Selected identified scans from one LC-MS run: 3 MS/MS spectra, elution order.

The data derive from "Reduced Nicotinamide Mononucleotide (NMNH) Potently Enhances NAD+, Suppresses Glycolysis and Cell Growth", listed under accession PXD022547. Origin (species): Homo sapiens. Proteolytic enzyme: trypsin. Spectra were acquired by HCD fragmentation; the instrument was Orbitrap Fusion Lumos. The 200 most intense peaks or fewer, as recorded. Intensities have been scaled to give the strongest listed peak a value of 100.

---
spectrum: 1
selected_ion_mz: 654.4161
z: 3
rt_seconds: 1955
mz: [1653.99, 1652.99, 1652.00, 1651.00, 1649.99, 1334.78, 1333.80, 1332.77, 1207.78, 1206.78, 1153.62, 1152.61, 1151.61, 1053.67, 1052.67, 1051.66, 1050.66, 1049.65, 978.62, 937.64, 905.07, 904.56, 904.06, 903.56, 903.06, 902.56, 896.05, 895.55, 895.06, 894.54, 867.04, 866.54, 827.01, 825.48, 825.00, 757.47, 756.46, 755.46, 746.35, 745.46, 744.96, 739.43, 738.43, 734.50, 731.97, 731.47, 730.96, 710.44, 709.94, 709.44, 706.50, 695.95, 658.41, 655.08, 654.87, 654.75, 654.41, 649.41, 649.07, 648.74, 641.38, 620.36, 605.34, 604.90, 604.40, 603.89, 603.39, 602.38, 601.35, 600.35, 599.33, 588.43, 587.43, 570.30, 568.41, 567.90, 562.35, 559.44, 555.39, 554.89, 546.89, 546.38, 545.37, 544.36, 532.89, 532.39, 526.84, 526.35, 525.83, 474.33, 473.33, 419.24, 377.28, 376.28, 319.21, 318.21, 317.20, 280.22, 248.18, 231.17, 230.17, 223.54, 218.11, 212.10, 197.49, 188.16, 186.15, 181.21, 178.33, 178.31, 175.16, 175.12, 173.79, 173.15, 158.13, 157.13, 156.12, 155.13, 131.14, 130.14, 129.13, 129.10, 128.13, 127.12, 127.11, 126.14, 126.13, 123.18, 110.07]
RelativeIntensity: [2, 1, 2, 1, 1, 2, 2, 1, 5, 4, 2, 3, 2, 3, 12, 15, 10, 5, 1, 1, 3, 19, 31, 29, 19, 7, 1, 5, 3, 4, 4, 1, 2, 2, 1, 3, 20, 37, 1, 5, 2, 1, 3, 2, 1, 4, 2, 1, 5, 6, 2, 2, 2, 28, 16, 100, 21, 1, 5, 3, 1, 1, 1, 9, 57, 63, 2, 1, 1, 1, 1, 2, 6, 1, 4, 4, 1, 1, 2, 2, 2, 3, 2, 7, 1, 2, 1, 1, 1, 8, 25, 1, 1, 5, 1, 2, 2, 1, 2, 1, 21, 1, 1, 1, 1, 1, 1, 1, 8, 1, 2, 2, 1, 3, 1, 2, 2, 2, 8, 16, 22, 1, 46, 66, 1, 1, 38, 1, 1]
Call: [TMT6plex]-K[TMT6plex]FK[TMT6plex]DPNAPK[TMT6plex]
Confidence: 0.99
Could also be: -
Cleavages seen: 8 of 8
Fragment matches: y_1 (376.28), y_2 (473.33), y_3 (544.36), y_4 (658.41), y_5 (755.46), b_1 (587.43), b_2 (734.50), b_3 2+ (546.38), b_4 (1206.78), b_4 2+ (603.89), b_6 2+ (709.44), b_7 2+ (744.96), y_4-NH3 (641.38), y_5-NH3 (738.43), a_1 (559.44), a_2 (706.50), parent-NH3 3+ (648.74), parent 3+ (654.41), int PN (212.10), int FK[TMT6plex]D (620.36), intact tag (230.17), tag reporter (126.13), tag reporter (127.12), tag reporter (128.13), tag reporter (129.13), tag reporter (130.14), tag reporter (131.14), intact tag isotope (231.17), y_1 isotope (377.28), y_2 isotope (474.33), y_3 isotope (545.37), b_3 2+ isotope (546.89), b_1 isotope (588.43), b_4 2+ isotope (604.40), b_4 2+ 2nd isotope (604.90), parent-NH3 3+ isotope (649.07), parent-NH3 3+ 2nd isotope (649.41), b_6 2+ isotope (709.94), y_5-NH3 isotope (739.43), y_5 isotope (756.46), y_5 2nd isotope (757.47), b_4 isotope (1207.78)

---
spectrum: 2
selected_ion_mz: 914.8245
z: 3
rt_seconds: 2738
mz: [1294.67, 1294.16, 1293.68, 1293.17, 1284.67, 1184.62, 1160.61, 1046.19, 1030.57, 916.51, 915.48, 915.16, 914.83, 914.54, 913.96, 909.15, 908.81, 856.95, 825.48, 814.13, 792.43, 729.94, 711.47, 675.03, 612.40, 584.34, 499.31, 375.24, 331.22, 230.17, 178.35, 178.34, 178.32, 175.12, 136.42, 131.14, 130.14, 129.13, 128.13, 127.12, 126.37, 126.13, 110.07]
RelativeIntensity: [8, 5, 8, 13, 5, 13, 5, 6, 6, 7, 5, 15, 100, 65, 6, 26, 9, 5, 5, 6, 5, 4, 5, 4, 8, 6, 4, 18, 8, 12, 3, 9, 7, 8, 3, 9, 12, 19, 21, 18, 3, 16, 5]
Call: [Acetyl]-MENHK[TMT6plex]SNNK[TMT6plex]ENITIVDISR
Confidence: 0.90
Could also be: -
Cleavages seen: 6 of 18
Fragment matches: y_1 (175.12), y_3 (375.24), y_9 (1030.57), y_14 2+ (916.51), y_17 3+ (814.13), b_9 2+ (792.43), b_10 2+ (856.95), b_16 2+ (1184.62), b_18 2+ (1284.67), parent-H2O 3+ (908.81), parent-NH3 3+ (909.15), parent 3+ (914.83), H immonium (110.07), intact tag (230.17), tag reporter (126.13), tag reporter (127.12), tag reporter (128.13), tag reporter (129.13), tag reporter (130.14), tag reporter (131.14), parent 3+ isotope (915.16)

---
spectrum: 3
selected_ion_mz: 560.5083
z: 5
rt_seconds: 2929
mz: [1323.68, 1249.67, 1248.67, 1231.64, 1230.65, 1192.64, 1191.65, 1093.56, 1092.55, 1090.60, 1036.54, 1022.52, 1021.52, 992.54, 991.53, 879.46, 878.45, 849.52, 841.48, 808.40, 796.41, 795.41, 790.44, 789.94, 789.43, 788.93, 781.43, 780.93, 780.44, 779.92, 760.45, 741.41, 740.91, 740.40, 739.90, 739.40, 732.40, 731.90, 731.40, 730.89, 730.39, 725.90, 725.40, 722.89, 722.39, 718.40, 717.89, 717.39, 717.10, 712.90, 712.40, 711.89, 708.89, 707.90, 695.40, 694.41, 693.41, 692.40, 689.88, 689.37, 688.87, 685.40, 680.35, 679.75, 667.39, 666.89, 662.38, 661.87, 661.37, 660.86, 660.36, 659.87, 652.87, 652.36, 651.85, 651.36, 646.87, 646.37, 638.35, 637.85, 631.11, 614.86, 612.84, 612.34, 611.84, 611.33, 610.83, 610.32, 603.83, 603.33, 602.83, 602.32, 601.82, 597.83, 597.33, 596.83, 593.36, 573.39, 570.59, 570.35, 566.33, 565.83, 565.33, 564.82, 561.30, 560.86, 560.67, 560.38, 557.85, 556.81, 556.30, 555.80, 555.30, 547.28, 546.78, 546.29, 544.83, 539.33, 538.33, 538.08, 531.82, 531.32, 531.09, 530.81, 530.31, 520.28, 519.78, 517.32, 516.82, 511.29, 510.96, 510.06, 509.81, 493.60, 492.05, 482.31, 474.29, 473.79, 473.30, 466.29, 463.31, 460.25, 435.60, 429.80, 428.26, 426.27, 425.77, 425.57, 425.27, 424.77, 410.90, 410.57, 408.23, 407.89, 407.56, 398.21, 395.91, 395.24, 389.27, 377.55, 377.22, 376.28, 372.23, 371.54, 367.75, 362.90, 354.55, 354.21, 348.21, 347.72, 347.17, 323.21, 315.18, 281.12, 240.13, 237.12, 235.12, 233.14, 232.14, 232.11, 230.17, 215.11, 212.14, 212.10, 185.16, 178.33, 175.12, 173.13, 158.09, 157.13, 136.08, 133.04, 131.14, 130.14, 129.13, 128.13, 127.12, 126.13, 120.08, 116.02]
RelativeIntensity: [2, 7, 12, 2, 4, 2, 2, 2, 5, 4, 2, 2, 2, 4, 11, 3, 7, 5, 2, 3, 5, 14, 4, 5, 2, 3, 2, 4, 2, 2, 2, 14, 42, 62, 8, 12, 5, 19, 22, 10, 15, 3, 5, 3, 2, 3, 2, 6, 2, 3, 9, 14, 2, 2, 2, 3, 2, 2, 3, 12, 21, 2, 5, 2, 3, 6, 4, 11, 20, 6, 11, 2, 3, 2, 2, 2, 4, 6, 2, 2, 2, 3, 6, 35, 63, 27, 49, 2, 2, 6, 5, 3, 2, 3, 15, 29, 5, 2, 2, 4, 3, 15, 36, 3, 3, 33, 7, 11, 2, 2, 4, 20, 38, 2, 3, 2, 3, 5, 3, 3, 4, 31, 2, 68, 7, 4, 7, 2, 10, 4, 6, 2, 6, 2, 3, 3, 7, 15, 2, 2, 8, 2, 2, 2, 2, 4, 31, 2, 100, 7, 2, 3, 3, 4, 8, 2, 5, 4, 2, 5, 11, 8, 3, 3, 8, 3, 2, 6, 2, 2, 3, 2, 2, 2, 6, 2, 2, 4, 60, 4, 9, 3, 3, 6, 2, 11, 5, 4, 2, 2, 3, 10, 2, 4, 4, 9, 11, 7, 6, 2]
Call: [TMT6plex]-FK[TMT6plex]DPNC[Carbamidomethyl]VGTVLASRPHTLDGR
Confidence: 0.99
Could also be: -
Cleavages seen: 16 of 20
Fragment matches: y_1 (175.12), y_2 (232.14), y_3 (347.17), y_4 (460.25), y_7 (795.41), y_7 2+ (398.21), y_9 2+ (519.78), y_10 2+ (555.30), y_11 2+ (611.84), y_12 2+ (661.37), y_13 2+ (711.89), y_14 2+ (740.40), y_15 2+ (789.94), b_2 2+ (367.75), b_3 (849.52), b_3 2+ (425.27), b_4 2+ (473.79), b_5 2+ (530.81), b_6 2+ (610.83), b_7 2+ (660.36), b_8 2+ (688.87), b_9 2+ (739.40), b_10 2+ (788.93), b_17 3+ (780.44), y_1-NH3 (158.09), y_2-NH3 (215.11), y_6-H2O (680.35), y_9-NH3 (1021.52), y_10-NH3 (1092.55), y_10-H2O 2+ (546.29), y_10-NH3 2+ (546.78), y_11-H2O 2+ (602.83), y_11-NH3 2+ (603.33), y_14-H2O 2+ (731.40), y_15-H2O 2+ (780.93), b_6-H2O 2+ (601.82), b_6-NH3 2+ (602.32), b_7-H2O 2+ (651.36), b_7-NH3 2+ (651.85), b_9-H2O 2+ (730.39), b_10-H2O 2+ (779.92), int PN (212.10), int PH (235.12), int ASR (315.18), int LASR (428.26), int K[TMT6plex]D (473.30), int K[TMT6plex]DP (570.35), F immonium (120.08), C(cam) immonium (133.04), intact tag (230.17), tag reporter (126.13), tag reporter (127.12), tag reporter (128.13), tag reporter (129.13), tag reporter (130.14), tag reporter (131.14), y_2 isotope (233.14), b_3 2+ isotope (425.77), b_3 2+ 2nd isotope (426.27), b_4 2+ isotope (474.29), y_9 2+ isotope (520.28), b_5 2+ isotope (531.32), b_5 2+ 2nd isotope (531.82), y_10-NH3 2+ isotope (547.28), y_10 2+ isotope (555.80), y_11-NH3 2+ isotope (603.83), b_6 2+ isotope (611.33), y_11 2+ isotope (612.34), y_11 2+ 2nd isotope (612.84), b_7 2+ isotope (660.86), y_12 2+ isotope (661.87), y_12 2+ 2nd isotope (662.38), b_8 2+ isotope (689.37), b_8 2+ 2nd isotope (689.88), y_13 2+ isotope (712.40), y_13 2+ 2nd isotope (712.90), b_9-H2O 2+ isotope (730.89), y_14-H2O 2+ isotope (731.90), y_14-H2O 2+ 2nd isotope (732.40), b_9 2+ isotope (739.90), y_14 2+ isotope (740.91), y_14 2+ 2nd isotope (741.41), y_15-H2O 2+ isotope (781.43), b_10 2+ isotope (789.43), y_15 2+ isotope (790.44), y_7 isotope (796.41), y_9-NH3 isotope (1022.52), y_10-NH3 isotope (1093.56)